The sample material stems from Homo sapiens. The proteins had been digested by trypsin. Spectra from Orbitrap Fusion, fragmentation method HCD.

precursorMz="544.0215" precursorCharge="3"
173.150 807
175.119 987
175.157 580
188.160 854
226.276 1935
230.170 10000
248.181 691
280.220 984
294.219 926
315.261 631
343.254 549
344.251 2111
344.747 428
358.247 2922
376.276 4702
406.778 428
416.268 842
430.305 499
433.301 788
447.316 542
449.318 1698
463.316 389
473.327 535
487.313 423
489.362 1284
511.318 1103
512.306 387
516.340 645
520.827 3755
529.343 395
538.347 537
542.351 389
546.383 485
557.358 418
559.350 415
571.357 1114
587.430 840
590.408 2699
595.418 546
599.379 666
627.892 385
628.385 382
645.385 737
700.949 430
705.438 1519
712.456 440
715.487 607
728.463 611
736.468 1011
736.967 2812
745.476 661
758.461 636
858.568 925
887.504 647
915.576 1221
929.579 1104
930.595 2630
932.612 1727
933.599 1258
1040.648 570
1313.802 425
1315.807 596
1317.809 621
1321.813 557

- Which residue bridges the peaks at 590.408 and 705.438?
  The gap comes to 115.030. The residue that fits is aspartate (D), residue mass 115.027.

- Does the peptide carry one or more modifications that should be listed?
  Yes, namely a TMT 6/10/11-plex tag on the N-terminus, a TMT 6/10/11-plex tag on K1 and a TMT 6/10/11-plex tag on K8.

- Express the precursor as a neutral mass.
  (m/z − 1.00728) × 3 = 1629.043 Da.

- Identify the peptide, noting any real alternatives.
  * [+229.1629]-K[+229.1629]QPLDTLK[+229.1629], 0.99

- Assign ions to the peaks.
  cleaved tag at 230.17; b1++ at 294.22; b2++ at 358.25; y1 at 376.28; b3++ at 406.78; b4++ at 463.32; y2 at 489.36; b5++ at 520.83; parent-NH3+++ at 538.35; b6++ at 571.36; b1 at 587.43; y3 at 590.41; b7++ at 627.89; y4 at 705.44; b2 at 715.49; y6 at 915.58; b5 at 1040.65